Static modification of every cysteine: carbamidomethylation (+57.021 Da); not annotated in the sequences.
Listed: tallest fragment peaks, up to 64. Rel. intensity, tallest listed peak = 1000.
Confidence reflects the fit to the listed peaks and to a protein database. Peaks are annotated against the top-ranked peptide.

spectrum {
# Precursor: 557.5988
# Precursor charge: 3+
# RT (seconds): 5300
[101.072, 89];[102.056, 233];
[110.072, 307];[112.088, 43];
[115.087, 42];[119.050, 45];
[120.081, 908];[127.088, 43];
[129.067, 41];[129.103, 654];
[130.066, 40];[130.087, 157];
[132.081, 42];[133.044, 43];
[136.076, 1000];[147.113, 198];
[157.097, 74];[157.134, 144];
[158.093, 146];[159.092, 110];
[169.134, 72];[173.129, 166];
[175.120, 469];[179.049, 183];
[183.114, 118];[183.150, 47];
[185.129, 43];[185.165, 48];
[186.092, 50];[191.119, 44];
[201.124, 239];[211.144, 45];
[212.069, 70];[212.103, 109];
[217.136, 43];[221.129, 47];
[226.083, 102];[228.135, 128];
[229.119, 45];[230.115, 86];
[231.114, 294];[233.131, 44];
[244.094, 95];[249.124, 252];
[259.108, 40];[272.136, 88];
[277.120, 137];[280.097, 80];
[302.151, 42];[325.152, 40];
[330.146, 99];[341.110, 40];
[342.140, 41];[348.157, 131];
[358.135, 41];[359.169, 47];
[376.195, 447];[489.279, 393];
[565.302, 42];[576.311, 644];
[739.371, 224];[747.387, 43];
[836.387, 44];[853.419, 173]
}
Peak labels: 136.076 Y immonium; 120.081 F immonium; 576.311 y5; 175.120 y1; 376.195 y3; 489.279 y4; 249.124 a2; 201.124 internal SL; 102.056 a1; 739.371 y6; 853.419 y7; 173.129 internal SL-28; 158.093 y1-17; 157.134 internal AL-28; 277.120 b2; 348.157 b3; 228.135 internal LN; 183.114 internal SL-18; 226.083 internal NE-18; 330.146 b3-18; 244.094 internal NE; 272.136 y2-17; 359.169 y3-17; 836.387 y7-17; 112.088 R-17 immonium; 185.129 internal AL; 358.135 internal NNE; 259.108 b2-18
Peptide candidates:
1. EFALNNENYSLSNR (confidence 99%)
Matched intensity: 66%
Observed mass: 1669.775 Da
Residues the ladder does not order: E1-F2, L4-E7, S12-N13

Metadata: Sample species: Homo sapiens. Experimental condition: strain: HUVEC (primary human umbilical vein endothelial cells); material: endothelial cells; treatment: interleukin 1-beta; extract: nuclear protein fraction; method: label-free DDA, Q Exactive. Protease used: trypsin. Fragmentation was done with HCD.